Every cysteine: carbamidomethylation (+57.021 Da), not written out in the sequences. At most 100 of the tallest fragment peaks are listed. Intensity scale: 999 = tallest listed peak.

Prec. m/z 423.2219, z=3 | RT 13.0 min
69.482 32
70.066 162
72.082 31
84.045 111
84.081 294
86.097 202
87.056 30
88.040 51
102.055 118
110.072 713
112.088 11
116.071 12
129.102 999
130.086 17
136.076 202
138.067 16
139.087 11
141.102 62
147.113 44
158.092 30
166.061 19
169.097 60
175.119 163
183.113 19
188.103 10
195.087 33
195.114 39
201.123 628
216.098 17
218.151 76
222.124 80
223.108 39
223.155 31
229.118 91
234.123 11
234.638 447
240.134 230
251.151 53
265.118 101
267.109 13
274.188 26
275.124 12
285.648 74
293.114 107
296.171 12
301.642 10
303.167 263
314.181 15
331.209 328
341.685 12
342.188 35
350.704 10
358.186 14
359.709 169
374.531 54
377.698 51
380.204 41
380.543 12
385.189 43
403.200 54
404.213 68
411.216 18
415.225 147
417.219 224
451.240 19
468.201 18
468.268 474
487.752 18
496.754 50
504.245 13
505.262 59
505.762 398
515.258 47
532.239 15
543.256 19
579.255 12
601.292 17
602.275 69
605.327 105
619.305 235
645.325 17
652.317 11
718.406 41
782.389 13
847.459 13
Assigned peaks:
- 175.119: y1 +R
- 274.188: y2 +V
- 331.209: y3 +G
- 468.268: y4 +H
- 234.638: y4++
- 605.327: y5 +H
- 303.167: y5++
- 718.406: y6 +L
- 359.709: y6++
- 847.459: y7 +E
- 505.762: y8++ +Y
- 158.092: y1-NH3
- 314.181: y3-NH3
- 451.240: y4-NH3
- 415.225: y7-H2O++
- 496.754: y8-H2O++
- 240.134: b2-H2O
- 403.200: b3-H2O
- 532.239: b4-H2O
- 645.325: b5-H2O
- 782.389: b6-H2O
- 102.055: a1
- 417.219: precursor-H2O+++
- 195.087: internal HG
- 223.155: internal LH-CO
- 251.151: internal LH
- 265.118: internal YE-CO
- 275.124: internal HH
- 293.114: internal YE
- 543.256: internal YELH
- 72.082: imm(V)
- 84.045: imm(E-H2O)
- 84.081: imm(K-NH3)
- 86.097: imm(L/I)
- 110.072: imm(H)
- 112.088: imm(R-NH3)
- 136.076: imm(Y)
Assignment: EKYELHHGVR
Confidence: 99%
Chemical formula: C56H86N18O16
Theoretical neutral mass: 1266.6469 Da
Bond coverage: 8 of 9
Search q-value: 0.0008
From protein: Chaperone protein ClpB (clpB, A0ABX6ENM8)
Protein positions: 357-366

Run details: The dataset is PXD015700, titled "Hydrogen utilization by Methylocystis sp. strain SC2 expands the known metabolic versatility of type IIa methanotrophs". organism=Methylocystis hydrogenophila. Recorded for this sample: strain: SC2; material: cells. Protease used: trypsin. Note that the instrument was Q Exactive.